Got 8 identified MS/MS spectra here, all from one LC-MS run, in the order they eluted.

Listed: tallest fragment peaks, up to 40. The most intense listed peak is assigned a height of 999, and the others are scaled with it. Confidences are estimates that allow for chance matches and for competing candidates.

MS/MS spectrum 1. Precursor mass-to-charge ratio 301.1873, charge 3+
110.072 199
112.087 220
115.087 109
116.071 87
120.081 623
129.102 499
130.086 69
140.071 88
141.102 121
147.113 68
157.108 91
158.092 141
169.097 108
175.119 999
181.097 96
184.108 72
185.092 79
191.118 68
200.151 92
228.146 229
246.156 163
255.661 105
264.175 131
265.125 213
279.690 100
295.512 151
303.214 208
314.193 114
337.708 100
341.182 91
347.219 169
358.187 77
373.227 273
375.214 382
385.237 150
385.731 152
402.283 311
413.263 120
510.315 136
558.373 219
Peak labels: 175.119 y1; 120.081 imm. F; 375.214 b3; 373.227 y6++; 228.146 b2; 112.087 imm. R-NH3; 347.219 a3; 295.512 prec-NH3+++; 158.092 y1-NH3; 510.315 y4-NH3; 264.175 y4++; 413.263 y3-NH3; 314.193 y2-NH3; 255.661 y4-NH3++; 337.708 y5++; 200.151 a2; 157.108 y1-H2O; 358.187 b3-NH3
Candidate peptides:
1) RAFPVRR - 0.98
Molecular formula: C40H68N16O8
Precursor mass error: -0.6 ppm
Cleavages seen: 4 of 6
Organism: Macrostomum lignano

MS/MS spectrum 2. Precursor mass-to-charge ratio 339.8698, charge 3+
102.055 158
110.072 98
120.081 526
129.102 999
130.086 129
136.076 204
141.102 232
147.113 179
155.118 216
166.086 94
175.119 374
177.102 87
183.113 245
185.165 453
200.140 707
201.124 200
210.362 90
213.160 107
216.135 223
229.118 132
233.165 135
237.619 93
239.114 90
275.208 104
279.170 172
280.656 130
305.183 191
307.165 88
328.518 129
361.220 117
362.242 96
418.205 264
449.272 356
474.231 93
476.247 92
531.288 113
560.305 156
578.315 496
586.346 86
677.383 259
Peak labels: 129.102 y1-H2O; 200.140 a2; 578.315 y5; 449.272 y4; 677.383 y6; 216.135 y4-H2O++; 147.113 y1; 102.055 imm. E; 560.305 y5-H2O; 280.656 y5-H2O++; 130.086 y1-NH3; 275.208 y2; 362.242 y3
Candidate peptides:
1) NIIVESSKK - 0.99
Molecular formula: C44H80N12O15
Precursor mass error: +0.9 ppm
Cleavages seen: 6 of 8

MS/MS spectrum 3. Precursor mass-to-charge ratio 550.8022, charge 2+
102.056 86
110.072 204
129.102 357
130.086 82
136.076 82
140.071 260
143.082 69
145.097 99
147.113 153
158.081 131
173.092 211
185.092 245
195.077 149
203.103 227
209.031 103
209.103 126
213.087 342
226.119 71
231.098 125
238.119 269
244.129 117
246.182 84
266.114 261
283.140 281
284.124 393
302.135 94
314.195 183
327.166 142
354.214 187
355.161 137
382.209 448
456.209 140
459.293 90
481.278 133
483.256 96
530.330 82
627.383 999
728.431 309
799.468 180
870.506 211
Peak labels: 627.383 y6; 382.209 int(PANV); 284.124 b3-H2O; 129.102 y1-H2O; 213.087 b2-H2O; 728.431 y7; 283.140 int(PAN); 203.103 a2; 870.506 y9; 173.092 int(TA); 314.195 y6++; 799.468 y8; 147.113 y1; 456.209 b5-H2O; 355.161 b4-H2O; 481.278 int(PANVV); 231.098 b2; 244.129 int(TAA); 145.097 int(TA-CO); 302.135 b3; 459.293 y4; 102.056 a1; 246.182 y2; 530.330 y5; 130.086 y1-NH3; 226.119 int(TAA-H2O); 143.082 int(AA)
Candidate peptides:
1) ETAATPANVVK - 0.99
Molecular formula: C47H81N13O17
Precursor mass error: +2.3 ppm
Cleavages seen: 8 of 10

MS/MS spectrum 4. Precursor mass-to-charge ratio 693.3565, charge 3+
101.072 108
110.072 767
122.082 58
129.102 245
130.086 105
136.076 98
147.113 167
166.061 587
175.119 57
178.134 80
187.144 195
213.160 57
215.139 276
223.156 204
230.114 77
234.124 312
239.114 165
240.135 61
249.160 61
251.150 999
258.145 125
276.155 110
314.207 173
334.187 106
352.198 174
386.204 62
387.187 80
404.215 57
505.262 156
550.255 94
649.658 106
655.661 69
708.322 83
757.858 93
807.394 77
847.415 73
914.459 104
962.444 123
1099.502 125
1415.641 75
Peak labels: 251.150 b2; 110.072 imm. H; 215.139 int(TI); 129.102 y1-H2O; 223.156 a2; 187.144 int(TI-CO); 352.198 b3; 314.207 int(TIV); 147.113 y1; 239.114 int(HT); 505.262 y4; 1099.502 y9; 258.145 y2-H2O; 962.444 y8; 276.155 y2; 101.072 imm. Q; 334.187 b3-H2O; 130.086 y1-NH3; 914.459 y16++; 550.255 y9++; 757.858 y13++; 708.322 y12++; 387.187 y3-NH3; 807.394 y14++; 230.114 int(TQ); 1415.641 y12; 847.415 y7; 655.661 y17+++; 386.204 y3-H2O; 213.160 int(IV); 404.215 y3
Candidate peptides:
1) IHTIVVSTQHDDNITQEK - 0.99
Molecular formula: C88H144N26O32
Precursor mass error: +1.8 ppm
Cleavages seen: 13 of 17

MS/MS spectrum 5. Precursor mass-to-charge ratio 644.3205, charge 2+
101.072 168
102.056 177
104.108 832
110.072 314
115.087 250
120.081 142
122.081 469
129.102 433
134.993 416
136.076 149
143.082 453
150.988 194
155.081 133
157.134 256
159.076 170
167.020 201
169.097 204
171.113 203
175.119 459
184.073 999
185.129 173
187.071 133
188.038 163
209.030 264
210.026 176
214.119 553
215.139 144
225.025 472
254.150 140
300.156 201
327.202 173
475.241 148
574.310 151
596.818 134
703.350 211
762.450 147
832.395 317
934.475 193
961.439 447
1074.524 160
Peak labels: 214.119 b3; 175.119 y1; 143.082 b2; 961.439 y7; 832.395 y6; 110.072 imm. H; 115.087 a2; 703.350 y5; 102.056 imm. E; 327.202 b4; 1074.524 y8; 574.310 y4; 136.076 imm. Y; 475.241 y3
Candidate peptides:
1) AAALEEEVHYR - 0.99
Molecular formula: C56H86N16O19
Precursor mass error: +0.7 ppm
Cleavages seen: 8 of 10

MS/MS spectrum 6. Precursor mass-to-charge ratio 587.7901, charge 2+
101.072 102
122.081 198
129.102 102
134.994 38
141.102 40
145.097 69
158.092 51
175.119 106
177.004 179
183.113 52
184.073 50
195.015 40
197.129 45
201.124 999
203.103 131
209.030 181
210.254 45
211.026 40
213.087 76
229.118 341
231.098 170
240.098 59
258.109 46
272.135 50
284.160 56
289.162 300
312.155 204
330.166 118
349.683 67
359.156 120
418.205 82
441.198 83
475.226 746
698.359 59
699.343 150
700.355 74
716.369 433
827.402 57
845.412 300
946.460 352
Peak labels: 201.124 a2; 475.226 y5; 716.369 y7; 946.460 y9; 229.118 b2; 845.412 y8; 289.162 y3; 312.155 b3-H2O; 231.098 int(TE); 699.343 y7-NH3; 203.103 int(TE-CO); 359.156 int(TEQ); 330.166 b3; 175.119 y1; 101.072 imm. Q; 441.198 b4-H2O; 418.205 y4; 213.087 int(TE-H2O); 700.355 b6; 349.683 y7-H2O++; 698.359 y7-H2O; 240.098 int(EQ-H2O); 827.402 y8-H2O; 158.092 y1-NH3; 272.135 y3-NH3; 258.109 int(EQ)
Candidate peptides:
1) DLTEQLGEGGR - 0.99
Molecular formula: C47H79N15O20
Precursor mass error: +2.6 ppm
Cleavages seen: 7 of 10

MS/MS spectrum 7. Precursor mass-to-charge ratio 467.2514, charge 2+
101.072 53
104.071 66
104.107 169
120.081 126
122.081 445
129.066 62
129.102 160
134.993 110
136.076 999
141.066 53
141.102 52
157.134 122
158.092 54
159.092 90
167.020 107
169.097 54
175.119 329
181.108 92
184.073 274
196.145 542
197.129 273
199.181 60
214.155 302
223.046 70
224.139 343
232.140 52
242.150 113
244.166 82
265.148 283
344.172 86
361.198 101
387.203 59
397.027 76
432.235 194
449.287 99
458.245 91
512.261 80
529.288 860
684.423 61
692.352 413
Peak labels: 136.076 imm. Y; 529.288 y4; 692.352 y5; 224.139 b2-H2O; 175.119 y1; 214.155 a2; 265.148 y4++; 432.235 y3; 242.150 b2; 361.198 y2; 458.245 prec-H2O++; 159.092 imm. W; 344.172 y2-NH3; 512.261 y4-NH3; 387.203 b3-H2O; 169.097 int(PA); 158.092 y1-NH3; 101.072 a1; 141.102 int(PA-CO)
Candidate peptides:
1) QLYPAWR - 0.99
Molecular formula: C45H64N12O10
Precursor mass error: +1.5 ppm
Cleavages seen: 5 of 6

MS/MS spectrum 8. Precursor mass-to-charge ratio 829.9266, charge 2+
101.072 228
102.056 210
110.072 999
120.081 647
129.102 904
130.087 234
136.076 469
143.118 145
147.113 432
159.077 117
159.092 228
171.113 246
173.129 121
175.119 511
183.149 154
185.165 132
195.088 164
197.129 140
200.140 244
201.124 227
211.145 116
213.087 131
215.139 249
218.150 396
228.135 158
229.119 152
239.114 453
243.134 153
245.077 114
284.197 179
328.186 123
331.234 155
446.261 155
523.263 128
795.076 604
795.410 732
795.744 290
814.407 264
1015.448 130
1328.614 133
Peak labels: 110.072 imm. H; 129.102 y1-H2O; 120.081 imm. F; 239.114 b2; 147.113 y1; 218.150 y2; 200.140 y2-H2O; 130.087 y1-NH3; 201.124 y2-NH3; 102.056 imm. E; 331.234 y3; 446.261 y4; 1328.614 b12; 1015.448 b9; 523.263 b5; 328.186 int(EVV)
Candidate peptides:
1) HTGNITFDEVVDIAK - 0.99
Molecular formula: C73H115N19O25
Precursor mass error: +4.5 ppm
Cleavages seen: 7 of 14

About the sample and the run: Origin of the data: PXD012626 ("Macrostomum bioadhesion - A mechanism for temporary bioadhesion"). Organism(s): Macrostomum lignano. Footprint, tail tissue or PNA pull-down proteins reduced (DTT), alkylated (iodoacetamide), digested with trypsin, chymotrypsin, V8, LysC or LysN, ZipTip C18 cleanup; nano-HPLC C18 column coupled to Q Exactive. Sample details: strain: DV1. Enzyme used for proteolysis: trypsin. MS/MS on Q Exactive, fragmentation by HCD.